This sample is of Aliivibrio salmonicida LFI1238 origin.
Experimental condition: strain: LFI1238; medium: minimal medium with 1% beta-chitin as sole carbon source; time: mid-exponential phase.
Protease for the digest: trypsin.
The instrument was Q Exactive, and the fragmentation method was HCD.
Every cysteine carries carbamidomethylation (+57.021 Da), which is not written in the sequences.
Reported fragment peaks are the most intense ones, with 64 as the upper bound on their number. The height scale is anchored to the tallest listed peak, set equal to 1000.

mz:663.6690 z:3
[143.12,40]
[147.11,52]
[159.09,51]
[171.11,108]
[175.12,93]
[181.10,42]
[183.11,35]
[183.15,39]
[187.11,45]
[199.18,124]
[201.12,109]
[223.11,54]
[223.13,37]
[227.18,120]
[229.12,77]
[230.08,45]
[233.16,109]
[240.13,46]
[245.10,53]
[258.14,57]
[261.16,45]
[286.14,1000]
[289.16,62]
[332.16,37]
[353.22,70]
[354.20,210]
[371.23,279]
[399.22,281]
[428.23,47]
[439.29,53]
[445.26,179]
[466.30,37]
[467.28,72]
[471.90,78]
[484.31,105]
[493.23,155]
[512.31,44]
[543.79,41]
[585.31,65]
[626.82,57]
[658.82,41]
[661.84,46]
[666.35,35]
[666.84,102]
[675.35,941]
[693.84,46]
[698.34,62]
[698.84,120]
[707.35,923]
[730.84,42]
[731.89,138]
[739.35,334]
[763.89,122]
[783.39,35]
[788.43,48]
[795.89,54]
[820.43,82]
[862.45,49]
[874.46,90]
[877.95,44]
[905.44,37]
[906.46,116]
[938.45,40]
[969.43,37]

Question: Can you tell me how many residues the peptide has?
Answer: Residue count: 17.

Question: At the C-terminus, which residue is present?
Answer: Arginine (R).

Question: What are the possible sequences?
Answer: LGDLLPM[+15.9949]M[+15.9949]GLNIEDRNR
Match confidence: very high, 99%
Other possibilities: none

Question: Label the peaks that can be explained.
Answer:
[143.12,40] a2
[147.11,52] ?
[159.09,51] ?
[171.11,108] b2
[175.12,93] y1
[181.10,42] ?
[183.11,35] ?
[183.15,39] ?
[187.11,45] ?
[199.18,124] ?
[201.12,109] ?
[223.11,54] ?
[223.13,37] y3++
[227.18,120] ?
[229.12,77] ?
[230.08,45] ?
[233.16,109] ?
[240.13,46] ?
[245.10,53] ?
[258.14,57] a3
[261.16,45] ?
[286.14,1000] b3
[289.16,62] y2
[332.16,37] ?
[353.22,70] ?
[354.20,210] ?
[371.23,279] a4
[399.22,281] b4
[428.23,47] y3-NH3
[439.29,53] ?
[445.26,179] y3
[466.30,37] ?
[467.28,72] ?
[471.90,78] ?
[484.31,105] a5
[493.23,155] ?
[512.31,44] b5
[543.79,41] y9++
[585.31,65] ?
[626.82,57] ?
[658.82,41] ?
[661.84,46] ?
[666.35,35] ?
[666.84,102] ?
[675.35,941] ?
[693.84,46] ?
[698.34,62] ?
[698.84,120] ?
[707.35,923] y12-CH4SO++
[730.84,42] y12-NH3++
[731.89,138] ?
[739.35,334] y12++
[763.89,122] y13-CH4SO++
[783.39,35] ?
[788.43,48] ?
[795.89,54] y13++
[820.43,82] ?
[862.45,49] ?
[874.46,90] ?
[877.95,44] ?
[905.44,37] ?
[906.46,116] y16-CH4SO++
[938.45,40] y16++
[969.43,37] ?

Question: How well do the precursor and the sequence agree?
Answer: From the calculated m/z, 663.6679, an error of +1.6 ppm follows.

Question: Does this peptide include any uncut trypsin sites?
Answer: Yes: after R15 (1 in all).

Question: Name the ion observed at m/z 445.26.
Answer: The ion observed at m/z 445.26 is y3. It represents the last 3 residues (RNR), charge 1+.

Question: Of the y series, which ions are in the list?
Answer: y1, y2, y3, y9, y12, y13 and y16.